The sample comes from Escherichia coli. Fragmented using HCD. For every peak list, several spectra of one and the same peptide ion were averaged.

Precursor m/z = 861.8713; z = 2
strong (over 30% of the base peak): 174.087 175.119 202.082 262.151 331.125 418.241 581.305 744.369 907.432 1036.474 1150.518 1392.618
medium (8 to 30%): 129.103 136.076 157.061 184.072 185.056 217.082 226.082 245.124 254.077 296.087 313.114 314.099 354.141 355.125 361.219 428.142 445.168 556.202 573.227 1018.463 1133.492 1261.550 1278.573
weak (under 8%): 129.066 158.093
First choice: NSENQNEYYYGVSR, probability 0.99
Elemental formula: C73H103N21O28; Protein match: MltA-interacting protein (mipA, P0A908); Location: 165-178
Peak labels: {"immonium Y": 136.076, "y1-NH3": 158.093, "a2": 174.087, "y1": 175.119, "b2-H2O": 184.072, "b2-NH3": 185.056, "b2": 202.082, "internal-SE": 217.082, "y2-NH3": 245.124, "y2": 262.151, "b3-H2O": 313.114, "b3-NH3": 314.099, "b3": 331.125, "y3": 361.219, "y4": 418.241, "b4-NH3": 428.142, "b4": 445.168, "b5-NH3": 556.202, "b5": 573.227, "y5": 581.305, "y6": 744.369, "y7": 907.432, "y8-H2O": 1018.463, "y8": 1036.474, "y9-NH3": 1133.492, "y9": 1150.518, "y10-NH3": 1261.550, "y10": 1278.573, "y11": 1392.618}